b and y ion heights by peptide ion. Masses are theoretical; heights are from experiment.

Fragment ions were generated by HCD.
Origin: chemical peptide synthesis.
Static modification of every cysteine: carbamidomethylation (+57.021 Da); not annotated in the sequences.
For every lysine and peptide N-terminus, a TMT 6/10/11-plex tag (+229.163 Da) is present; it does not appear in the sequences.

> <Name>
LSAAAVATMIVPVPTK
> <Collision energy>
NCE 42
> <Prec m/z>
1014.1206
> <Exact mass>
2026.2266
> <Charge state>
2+
343.254   230 b1
376.276   350 y1
430.286   220 b2
477.323   90 y2
501.323   310 b3
572.361   519 b4
574.376   999 y3
643.398   679 b5
673.445   50 y4
742.466   390 b6
770.497   230 y5
813.503   260 b7
869.566   50 y6
914.551   240 b8
1045.591   70 b9
1158.675   70 b10
1257.744   20 b11

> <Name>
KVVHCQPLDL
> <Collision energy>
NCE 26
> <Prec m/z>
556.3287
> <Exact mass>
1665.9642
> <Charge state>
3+
132.102   30 y1
247.129   70 y2
393.286   30 b3²⁺
457.266   220 y4
461.816   170 b4²⁺
541.831   220 b5²⁺
605.860   999 b6²⁺
654.387   20 b7²⁺
710.929   100 b8²⁺
768.442   110 b9²⁺
785.565   10 b3

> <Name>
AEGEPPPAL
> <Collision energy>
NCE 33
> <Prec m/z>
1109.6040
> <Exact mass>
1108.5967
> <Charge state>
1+
203.139   10 y2
300.192   150 y3
301.207   90 b1
397.245   649 y4
430.250   190 b2
487.271   170 b3
494.297   879 y5
616.314   999 b4
713.367   460 b5
810.419   50 b6
978.509   30 b8

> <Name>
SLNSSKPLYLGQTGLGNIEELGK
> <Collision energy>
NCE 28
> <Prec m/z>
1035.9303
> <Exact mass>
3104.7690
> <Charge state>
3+
317.202   90 b1
430.286   100 b2
433.297   539 y2
538.329   669 b6²⁺
546.381   400 y3
643.398   270 b8²⁺
675.424   270 y4
680.388   130 y11²⁺
724.929   819 b9²⁺
781.471   999 b10²⁺
804.466   719 y5
809.982   360 b11²⁺
829.470   130 y14²⁺
874.011   879 b12²⁺
911.001   90 y15²⁺
917.551   270 y6
924.535   599 b13²⁺
953.046   599 b14²⁺
1009.588   769 b15²⁺
1016.070   150 y17²⁺
1031.593   220 y7
1038.099   340 b16²⁺
1075.651   330 b6
1088.615   579 y8
1095.120   609 b17²⁺
1151.662   649 b18²⁺
1216.183   280 b19²⁺
1258.720   350 y10
1280.705   210 b20²⁺
1281.731   170 y20²⁺
1337.247   180 b21²⁺
1359.768   230 y11
1544.848   140 y13
1561.935   100 b10

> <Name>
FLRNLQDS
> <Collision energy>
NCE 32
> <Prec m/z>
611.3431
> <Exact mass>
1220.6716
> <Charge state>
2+
106.050   10 y1
221.077   40 y2
349.135   30 y3
377.239   60 b1
380.737   60 b4²⁺
437.279   40 b5²⁺
490.323   40 b2
501.308   160 b6²⁺
558.822   999 b7²⁺
646.424   10 b3
732.363   10 y6
845.448   30 y7
873.551   20 b5

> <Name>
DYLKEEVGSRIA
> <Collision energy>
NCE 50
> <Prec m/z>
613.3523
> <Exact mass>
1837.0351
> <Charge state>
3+
203.139   70 y2
345.197   999 b1
359.240   60 y3
446.272   30 y4
489.805   170 b4²⁺
503.294   90 y5
508.260   390 b2
554.326   140 b5²⁺
602.362   120 y6
609.356   10 y9²⁺
618.847   150 b6²⁺
621.345   200 b3
668.382   20 b7²⁺
696.892   20 b8²⁺
731.405   80 y7
740.408   10 b9²⁺
860.447   40 y8

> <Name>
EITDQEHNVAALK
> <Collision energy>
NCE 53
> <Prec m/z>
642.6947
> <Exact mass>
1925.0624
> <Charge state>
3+
359.213   999 b1
376.276   390 y1
472.297   360 b2
489.360   120 y2
541.769   20 b7²⁺
560.397   90 y3
573.345   180 b3
598.791   10 b8²⁺
631.434   80 y4
688.371   689 b4
730.502   20 y5
816.430   180 b5
945.473   120 b6

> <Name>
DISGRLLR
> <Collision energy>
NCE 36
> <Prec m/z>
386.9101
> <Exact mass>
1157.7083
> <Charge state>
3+
175.119   849 y1
201.147   20 y3²⁺
279.198   30 y4²⁺
288.203   300 y2
307.708   70 y5²⁺
345.197   999 b1
351.224   120 y6²⁺
379.722   569 b5²⁺
401.287   410 y3
407.767   979 y7²⁺
436.264   90 b6²⁺
458.281   470 b2
492.806   90 b7²⁺
545.313   200 b3
602.335   130 b4
701.442   40 y6

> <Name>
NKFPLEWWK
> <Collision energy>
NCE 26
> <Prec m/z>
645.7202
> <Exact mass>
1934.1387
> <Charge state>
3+
344.213   30 b1
351.239   90 b2²⁺
374.721   30 y3²⁺
376.276   240 y1
424.773   599 b3²⁺
473.300   50 b4²⁺
529.842   430 b5²⁺
544.311   70 y6²⁺
562.355   330 y2
594.363   999 b6²⁺
687.403   470 b7²⁺
748.434   440 y3
780.442   170 b8²⁺
796.474   80 y8²⁺
848.539   110 b3
877.477   250 y4
990.561   60 y5
1087.614   240 y6
1187.719   40 b6

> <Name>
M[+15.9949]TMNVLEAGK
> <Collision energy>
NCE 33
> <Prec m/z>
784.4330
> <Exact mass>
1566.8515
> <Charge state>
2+
376.276   569 y1
377.206   460 b1
433.297   739 y2
478.253   140 b2
504.334   999 y3
609.294   80 b3
633.377   669 y4
723.337   190 b4
746.461   869 y5
822.405   210 b5
845.529   250 y6
935.489   140 b6
959.572   270 y7
1064.532   170 b7
1090.613   390 y8
1135.569   60 b8
1191.661   380 y9

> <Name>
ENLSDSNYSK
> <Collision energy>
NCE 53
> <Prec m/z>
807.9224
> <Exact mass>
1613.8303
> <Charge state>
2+
359.213   999 b1
376.276   150 y1
463.308   150 y2
473.256   719 b2
586.340   110 b3
626.371   30 y3
673.372   70 b4
788.399   140 b5
827.446   20 y5
875.431   30 b6
989.474   20 b7